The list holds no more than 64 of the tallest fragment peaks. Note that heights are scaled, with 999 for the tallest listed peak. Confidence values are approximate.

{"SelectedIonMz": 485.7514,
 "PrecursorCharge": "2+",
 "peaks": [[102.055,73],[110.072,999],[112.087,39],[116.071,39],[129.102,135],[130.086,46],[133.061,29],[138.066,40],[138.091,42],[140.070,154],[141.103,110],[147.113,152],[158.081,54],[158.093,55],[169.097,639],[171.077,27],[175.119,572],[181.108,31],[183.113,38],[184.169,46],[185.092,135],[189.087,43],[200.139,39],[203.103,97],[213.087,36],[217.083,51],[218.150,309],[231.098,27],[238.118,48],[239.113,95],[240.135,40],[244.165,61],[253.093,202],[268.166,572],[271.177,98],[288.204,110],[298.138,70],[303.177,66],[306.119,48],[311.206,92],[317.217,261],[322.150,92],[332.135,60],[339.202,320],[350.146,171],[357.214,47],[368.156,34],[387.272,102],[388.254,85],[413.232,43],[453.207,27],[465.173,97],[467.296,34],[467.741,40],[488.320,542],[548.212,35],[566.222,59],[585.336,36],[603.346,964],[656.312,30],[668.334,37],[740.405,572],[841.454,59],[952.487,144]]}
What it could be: {"ETHDTVIR": "very strong, 99%"}
Modified residues: none | Matched intensity: 55% | Backbone bonds with an ion: 7 of 7 | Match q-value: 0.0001 | Protein's organism: Bacillus subtilis | Precursor neutral mass: 969.488 Da | Order not shown by the fragments: none
Explained peaks:
mz,ion
175.119,y1
288.204,y2
387.272,y3
488.320,y4
603.346,y5
740.405,y6
841.454,y7
231.098,b2
368.156,b3
158.093,y1-NH3
271.177,y2-NH3
585.336,y5-H2O
213.087,b2-H2O
350.146,b3-H2O
465.173,b4-H2O
566.222,b5-H2O
102.055,a1
203.103,a2
189.087,int(DT-CO)
217.083,int(DT)
239.113,int(TH)
253.093,int(HD)
453.207,int(HDTV)
110.072,imm H
112.087,imm R-NH3

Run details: The origin of the sample is Bacillus subtilis subsp. subtilis str. 168. Sample details: strain: 168. Protease used: trypsin. The mass spectrometer was Q Exactive.